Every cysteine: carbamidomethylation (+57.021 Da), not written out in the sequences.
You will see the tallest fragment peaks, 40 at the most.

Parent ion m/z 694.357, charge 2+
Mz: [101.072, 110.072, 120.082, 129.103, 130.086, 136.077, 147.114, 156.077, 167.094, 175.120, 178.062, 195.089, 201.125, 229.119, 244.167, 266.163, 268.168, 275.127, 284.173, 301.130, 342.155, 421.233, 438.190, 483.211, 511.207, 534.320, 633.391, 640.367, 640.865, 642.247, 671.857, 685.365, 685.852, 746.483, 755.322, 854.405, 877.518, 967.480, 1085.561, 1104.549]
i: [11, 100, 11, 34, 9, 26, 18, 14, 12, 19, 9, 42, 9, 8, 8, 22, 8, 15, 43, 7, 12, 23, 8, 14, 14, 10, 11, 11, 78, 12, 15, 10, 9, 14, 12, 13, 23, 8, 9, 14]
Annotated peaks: {"110.072": "imm H", "284.173": "y2", "195.089": "b2", "129.103": "y1-H2O", "421.233": "y3", "266.163": "y2-H2O", "147.114": "y1", "275.127": "internal HH", "1104.549": "b9", "746.483": "y6", "854.405": "b7", "342.155": "b3", "642.247": "b5", "167.094": "a2", "755.322": "b6", "633.391": "y5", "120.082": "imm F", "685.365": "p-H2O(2+)", "534.320": "y4", "130.086": "y1-NH3", "685.852": "p-NH3(2+)", "967.480": "b8", "438.190": "internal HFH[Oxidation]", "301.130": "internal FH[Oxidation]"}
Sequence: GHFH[Oxidation]M[Oxidation]IVIHHK (very likely)
Share of listed intensity explained: 63%
Bonds covered: 8 of 10
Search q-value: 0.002
Order taken from the database: G1-H2, H4-M5

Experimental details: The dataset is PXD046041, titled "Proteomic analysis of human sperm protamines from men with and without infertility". This sample is of Homo sapiens origin. Hypotonic sperm lysis, reduction/alkylation, HCl acid extraction and TCA precipitation of protamines; SDS-PAGE protamine 1/2 bands digested with trypsin, chymotrypsin or elastase; nanoLC C18 30 min gradient, Orbitrap Fusion Lumos data-dependent MS/MS. Sample details: material: sperm; extract: acid-extracted protamines, gel bands of protamine 1 and 2. Peptides were produced with trypsin as the protease. Instrument = Orbitrap Fusion Lumos.